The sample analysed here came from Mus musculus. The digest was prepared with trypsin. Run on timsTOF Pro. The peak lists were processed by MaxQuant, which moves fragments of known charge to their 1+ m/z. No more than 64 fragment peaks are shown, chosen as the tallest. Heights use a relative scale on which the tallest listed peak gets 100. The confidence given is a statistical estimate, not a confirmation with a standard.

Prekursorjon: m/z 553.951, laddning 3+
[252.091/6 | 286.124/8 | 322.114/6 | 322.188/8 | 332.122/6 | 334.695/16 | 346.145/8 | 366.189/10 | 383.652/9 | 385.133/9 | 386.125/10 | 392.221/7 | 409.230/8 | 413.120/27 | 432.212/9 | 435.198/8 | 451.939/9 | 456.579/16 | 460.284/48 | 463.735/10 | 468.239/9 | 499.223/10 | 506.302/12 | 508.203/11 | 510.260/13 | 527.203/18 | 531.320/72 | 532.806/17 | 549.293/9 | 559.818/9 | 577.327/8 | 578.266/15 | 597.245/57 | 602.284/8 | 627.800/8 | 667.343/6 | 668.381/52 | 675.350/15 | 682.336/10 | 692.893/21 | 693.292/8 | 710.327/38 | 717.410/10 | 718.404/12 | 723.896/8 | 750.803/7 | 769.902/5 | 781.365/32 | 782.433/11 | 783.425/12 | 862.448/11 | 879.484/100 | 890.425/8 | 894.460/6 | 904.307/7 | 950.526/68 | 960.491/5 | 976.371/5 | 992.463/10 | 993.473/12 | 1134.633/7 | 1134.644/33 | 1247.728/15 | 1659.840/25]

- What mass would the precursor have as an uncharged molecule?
  1658.831 Da. Working: subtract the proton mass 1.00728 from the m/z, then multiply by 3.

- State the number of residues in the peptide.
  It contains 15 residues.

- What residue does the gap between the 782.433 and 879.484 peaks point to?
  The gap comes to 97.051. The residue that fits is proline (P), residue mass 97.053.

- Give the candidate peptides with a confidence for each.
  N(deam)C(cam)HLAIAPNHAVVSR 0.99

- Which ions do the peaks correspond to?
    322.188 internal HLA
  334.695 y6++
  385.133 a3
  413.120 b3
  460.284 y4
  508.203 b4-H2O
  531.320 y5
  597.245 b5
  668.381 y6
  682.336 a6
  692.893 y13++
  693.292 b6-NH3
  710.327 b6
  781.365 b7
  782.433 y7
  862.448 y8-NH3
  879.484 y8
  950.526 y9
  992.463 b9
  993.473 b9 iso1
  1134.633 y11
  1247.728 y12
  1659.840 parent

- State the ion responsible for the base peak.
  Peak m/z 879.484 -> y8: the last 8 residues (PNHAVVSR), charge 1+.

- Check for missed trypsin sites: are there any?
  Count: 0.

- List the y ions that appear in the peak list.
  y4, y5, y6, y7, y8, y9, y11, y12 and y13.